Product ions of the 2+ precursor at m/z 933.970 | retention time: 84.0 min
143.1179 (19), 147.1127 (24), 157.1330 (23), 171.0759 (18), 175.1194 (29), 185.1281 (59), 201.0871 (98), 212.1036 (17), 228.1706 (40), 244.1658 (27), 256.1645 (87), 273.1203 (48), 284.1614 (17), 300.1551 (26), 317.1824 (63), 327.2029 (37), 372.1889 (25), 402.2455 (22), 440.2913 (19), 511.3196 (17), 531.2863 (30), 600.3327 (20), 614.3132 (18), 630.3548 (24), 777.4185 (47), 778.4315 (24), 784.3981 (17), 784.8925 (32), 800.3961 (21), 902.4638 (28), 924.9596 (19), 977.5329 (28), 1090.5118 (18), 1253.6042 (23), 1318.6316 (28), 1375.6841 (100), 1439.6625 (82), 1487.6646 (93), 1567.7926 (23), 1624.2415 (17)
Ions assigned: 175.12 [y1], 402.25 [y3], 531.29 [y4], 630.35 [y5], 777.42 [y6], 977.53 [y8], 1253.60 [y10], 1439.66 [y12], 1567.79 [y13], 784.40 [y13++], 201.09 [b2], 300.16 [b3], 614.31 [b6], 1090.51 [b10], 1375.68 [y12-CH4SO], 1318.63 [b12-H2O], 924.96 [p-H2O++]
Candidate: EAVKGEM[+15.9949]ETVFVENLR, 99%
Elemental formula: C80H131N21O28S
Theoretical neutral mass: 1865.9193 Da
Share of listed intensity explained: 45%
Bonds covered: 10 of 15
Order taken from the database: E1-A2, G5-E6, M7-E8, T9-V10, N14-L15

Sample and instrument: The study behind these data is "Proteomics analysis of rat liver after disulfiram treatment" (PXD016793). Origin (species): Rattus norvegicus. Experimental condition: strain: Sprague-Dawley; material: liver; treatment: disulfiram; dose: 100 mg/kg body weight; medium: standard diet; time: 12 weeks. The proteins were cleaved with trypsin. Spectra from Q Exactive, fragmentation method HCD.